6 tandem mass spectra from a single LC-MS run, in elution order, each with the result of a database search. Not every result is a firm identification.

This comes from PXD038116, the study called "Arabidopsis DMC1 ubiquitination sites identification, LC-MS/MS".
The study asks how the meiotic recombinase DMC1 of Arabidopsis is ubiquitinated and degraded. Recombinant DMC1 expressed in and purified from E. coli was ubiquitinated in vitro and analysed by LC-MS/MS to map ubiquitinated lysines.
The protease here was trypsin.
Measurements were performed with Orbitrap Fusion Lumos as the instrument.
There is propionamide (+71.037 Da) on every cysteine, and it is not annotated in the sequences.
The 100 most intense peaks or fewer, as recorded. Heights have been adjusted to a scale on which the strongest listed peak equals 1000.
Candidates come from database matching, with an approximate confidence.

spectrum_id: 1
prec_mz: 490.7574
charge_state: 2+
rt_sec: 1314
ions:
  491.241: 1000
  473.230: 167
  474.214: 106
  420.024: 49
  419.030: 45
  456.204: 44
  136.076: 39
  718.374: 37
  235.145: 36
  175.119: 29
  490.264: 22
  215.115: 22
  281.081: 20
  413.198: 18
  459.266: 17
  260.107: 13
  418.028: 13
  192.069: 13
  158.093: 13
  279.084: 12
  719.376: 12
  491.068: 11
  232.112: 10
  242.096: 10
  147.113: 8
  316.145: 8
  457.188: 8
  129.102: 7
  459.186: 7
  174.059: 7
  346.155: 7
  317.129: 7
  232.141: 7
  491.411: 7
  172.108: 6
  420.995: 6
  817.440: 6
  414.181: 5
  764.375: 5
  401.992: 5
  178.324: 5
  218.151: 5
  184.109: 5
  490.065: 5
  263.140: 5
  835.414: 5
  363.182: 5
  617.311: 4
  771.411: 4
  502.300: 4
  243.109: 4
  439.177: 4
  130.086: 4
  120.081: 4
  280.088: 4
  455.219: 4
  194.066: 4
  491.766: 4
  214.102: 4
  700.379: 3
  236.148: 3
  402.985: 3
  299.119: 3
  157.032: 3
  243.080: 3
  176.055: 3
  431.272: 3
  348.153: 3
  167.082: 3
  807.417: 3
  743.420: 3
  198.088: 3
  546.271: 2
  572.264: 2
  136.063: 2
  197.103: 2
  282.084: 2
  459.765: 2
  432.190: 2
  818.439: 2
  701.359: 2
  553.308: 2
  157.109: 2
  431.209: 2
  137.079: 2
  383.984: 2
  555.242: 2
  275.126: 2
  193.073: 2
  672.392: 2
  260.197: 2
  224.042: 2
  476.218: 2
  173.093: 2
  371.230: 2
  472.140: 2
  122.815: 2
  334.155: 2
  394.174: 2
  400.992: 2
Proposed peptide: YVSENQLK - moderate, 70%
Ions assigned: y1-H2O (129.102), y1-NH3 (130.086), Imm-Y (136.076), Imm-Y+i (137.079), y1 (147.113), a2 (235.145), a2+i (236.148), y2 (260.197), b2 (263.140), y3-NH3 (371.230), y4 (502.300), y6 (718.374), y6+i (719.376), y7 (817.440), y7+i (818.439)

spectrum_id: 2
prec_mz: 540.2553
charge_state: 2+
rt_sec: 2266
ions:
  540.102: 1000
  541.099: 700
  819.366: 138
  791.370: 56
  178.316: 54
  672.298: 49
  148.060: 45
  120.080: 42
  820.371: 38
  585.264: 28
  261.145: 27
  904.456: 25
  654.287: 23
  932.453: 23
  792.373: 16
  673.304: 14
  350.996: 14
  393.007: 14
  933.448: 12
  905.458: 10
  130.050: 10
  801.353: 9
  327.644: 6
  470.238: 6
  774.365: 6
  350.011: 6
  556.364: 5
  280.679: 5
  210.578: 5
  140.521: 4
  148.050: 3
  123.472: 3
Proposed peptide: RTPDDSFLE - very high, 99%
PTMs: none
Ions assigned: Imm-F (120.080), y1-H2O (130.050), y1 (148.060), y2 (261.145), b6-H2O²⁺ (327.644), b4 (470.238), b5 (585.264), b6-H2O (654.287), b6 (672.298), b6+i (673.304), a7 (791.370), a7+i (792.373), b7-H2O (801.353), b7 (819.366), b7+i (820.371), a8 (904.456), a8+i (905.458), b8 (932.453), b8+i (933.448)

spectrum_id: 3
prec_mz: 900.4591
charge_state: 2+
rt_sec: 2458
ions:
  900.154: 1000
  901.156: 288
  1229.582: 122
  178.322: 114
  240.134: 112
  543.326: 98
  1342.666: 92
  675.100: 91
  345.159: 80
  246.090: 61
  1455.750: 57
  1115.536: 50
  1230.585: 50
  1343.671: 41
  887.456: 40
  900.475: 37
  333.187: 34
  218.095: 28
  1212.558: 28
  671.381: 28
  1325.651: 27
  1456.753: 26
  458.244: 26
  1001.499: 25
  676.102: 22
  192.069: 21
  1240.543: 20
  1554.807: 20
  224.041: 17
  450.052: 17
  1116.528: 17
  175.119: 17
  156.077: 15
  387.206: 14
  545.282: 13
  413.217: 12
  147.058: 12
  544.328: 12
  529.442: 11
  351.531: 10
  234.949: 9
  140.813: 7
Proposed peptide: ACVLLNNNSEQPIGTR - very high, 99%
PTMs: only the fixed ones
Ions assigned: y1 (175.119), a2 (218.095), b2 (246.090), y3 (333.187), b3 (345.159), internal-CVL (387.206), b4 (458.244), y5 (543.326), y5+i (544.328), y6 (671.381), y8 (887.456), y9 (1001.499), y10 (1115.536), y11-NH3 (1212.558), y11 (1229.582), y11+i (1230.585), y12-NH3 (1325.651), y12 (1342.666), y12+i (1343.671), y13 (1455.750), y13+i (1456.753), y14 (1554.807)

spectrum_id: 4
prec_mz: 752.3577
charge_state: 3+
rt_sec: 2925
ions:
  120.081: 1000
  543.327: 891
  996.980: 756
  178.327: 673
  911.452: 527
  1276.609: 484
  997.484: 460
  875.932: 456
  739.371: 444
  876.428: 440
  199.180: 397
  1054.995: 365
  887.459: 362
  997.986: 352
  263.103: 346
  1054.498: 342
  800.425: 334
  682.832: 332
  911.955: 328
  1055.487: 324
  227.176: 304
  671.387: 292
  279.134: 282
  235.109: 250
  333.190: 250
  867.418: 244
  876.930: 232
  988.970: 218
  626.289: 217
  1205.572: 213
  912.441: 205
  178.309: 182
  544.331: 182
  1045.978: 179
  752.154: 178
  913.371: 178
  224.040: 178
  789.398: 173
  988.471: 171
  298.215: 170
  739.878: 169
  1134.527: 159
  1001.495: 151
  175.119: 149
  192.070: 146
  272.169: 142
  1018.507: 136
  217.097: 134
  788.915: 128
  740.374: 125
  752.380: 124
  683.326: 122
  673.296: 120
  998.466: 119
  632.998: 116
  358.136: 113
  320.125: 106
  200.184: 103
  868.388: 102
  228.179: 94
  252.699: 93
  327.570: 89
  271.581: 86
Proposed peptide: no reliable match

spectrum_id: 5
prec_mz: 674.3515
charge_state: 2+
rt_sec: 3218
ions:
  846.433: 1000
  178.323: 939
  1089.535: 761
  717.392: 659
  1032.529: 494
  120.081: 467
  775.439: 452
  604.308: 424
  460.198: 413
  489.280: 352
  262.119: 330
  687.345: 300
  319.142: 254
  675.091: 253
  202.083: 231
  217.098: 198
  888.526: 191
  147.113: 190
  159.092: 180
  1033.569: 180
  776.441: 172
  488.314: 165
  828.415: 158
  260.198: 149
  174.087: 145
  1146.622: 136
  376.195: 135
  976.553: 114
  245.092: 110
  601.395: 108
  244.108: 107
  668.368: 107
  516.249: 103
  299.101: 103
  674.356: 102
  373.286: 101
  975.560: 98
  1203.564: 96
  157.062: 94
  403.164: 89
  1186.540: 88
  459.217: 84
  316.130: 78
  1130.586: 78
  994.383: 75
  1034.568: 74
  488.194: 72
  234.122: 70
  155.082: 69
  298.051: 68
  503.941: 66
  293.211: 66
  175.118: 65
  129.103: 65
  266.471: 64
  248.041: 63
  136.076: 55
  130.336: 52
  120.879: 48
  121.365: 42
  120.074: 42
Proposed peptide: NSNGSICLDILK - very high, 99%
PTMs: only the fixed ones
Ions assigned: y1-H2O (129.103), y1 (147.113), a2 (174.087), b2 (202.083), y2 (260.198), b3-NH3 (299.101), b3 (316.130), y3 (373.286), y4 (488.314), y5 (601.395), precursor²⁺ (674.356), y6 (775.439), y6+i (776.441), y7 (888.526), y8 (975.560), y10 (1146.622)

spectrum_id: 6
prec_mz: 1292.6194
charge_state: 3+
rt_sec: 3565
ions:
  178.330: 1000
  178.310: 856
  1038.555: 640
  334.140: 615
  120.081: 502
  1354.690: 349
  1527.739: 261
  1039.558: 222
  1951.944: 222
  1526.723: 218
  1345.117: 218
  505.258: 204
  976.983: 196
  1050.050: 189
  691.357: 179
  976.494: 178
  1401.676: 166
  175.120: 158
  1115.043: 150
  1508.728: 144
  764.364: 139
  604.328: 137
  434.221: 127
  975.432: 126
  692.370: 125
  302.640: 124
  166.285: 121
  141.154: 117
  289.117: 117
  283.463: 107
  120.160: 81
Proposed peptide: DAFVQGEDIVLSEENEFPTQVGDASGTPHLSVGCVR via the M+2 peak - high, 90%
PTMs: only the fixed ones
Ions assigned: Imm-F (120.081), y1 (175.120), b3 (334.140), y4 (505.258), y5 (604.328), y6 (691.357), b9 (975.432), y19²⁺ (976.494), y9 (1038.555), y9+i (1039.558), y13 (1354.690), y15-H2O (1508.728), y15 (1526.723), y15+i (1527.739), y19 (1951.944)